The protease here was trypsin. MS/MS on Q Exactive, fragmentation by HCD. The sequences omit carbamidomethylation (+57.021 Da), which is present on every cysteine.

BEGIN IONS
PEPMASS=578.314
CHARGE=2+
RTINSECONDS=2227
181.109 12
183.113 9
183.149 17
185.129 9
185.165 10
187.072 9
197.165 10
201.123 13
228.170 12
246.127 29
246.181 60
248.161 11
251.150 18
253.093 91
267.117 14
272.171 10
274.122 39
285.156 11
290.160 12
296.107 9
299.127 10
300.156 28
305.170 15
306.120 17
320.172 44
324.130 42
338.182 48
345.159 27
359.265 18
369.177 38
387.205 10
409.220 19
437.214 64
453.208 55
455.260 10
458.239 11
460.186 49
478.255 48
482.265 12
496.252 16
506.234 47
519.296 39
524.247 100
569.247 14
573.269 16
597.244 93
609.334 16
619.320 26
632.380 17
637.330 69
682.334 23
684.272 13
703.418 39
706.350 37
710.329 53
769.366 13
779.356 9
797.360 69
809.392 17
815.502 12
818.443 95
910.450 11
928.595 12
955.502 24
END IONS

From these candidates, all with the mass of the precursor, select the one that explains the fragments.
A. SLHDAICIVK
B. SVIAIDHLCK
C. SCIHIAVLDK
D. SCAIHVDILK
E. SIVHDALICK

SLHDAICIVK, option A.

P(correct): 99%
Fragment ions: b2-H2O+ 183.11 | int. AI 185.13 | int. DA 187.07 | b2+ 201.12 | y2-H2O+ 228.17 | int. IC-CO 246.13 | y2+ 246.18 | int. LH 251.15 | int. HD 253.09 | int. IC 274.12 | int. DAI 300.16 | b3-H2O+ 320.17 | int. HDA 324.13 | b3+ 338.18 | int. AIC 345.16 | y3+ 359.27 | int. ICI 387.21 | int. LHDA 437.21 | b4+ 453.21 | int. DAIC 460.19 | y8++ 478.26 | b9-H2O++ 496.25 | b5-H2O+ 506.23 | y4+ 519.30 | b5+ 524.25 | a6+ 609.33 | b6-H2O+ 619.32 | y5+ 632.38 | b6+ 637.33 | y6+ 703.42 | a7+ 769.37 | b7-H2O+ 779.36 | b7+ 797.36 | y7+ 818.44 | b8+ 910.45 | y8+ 955.50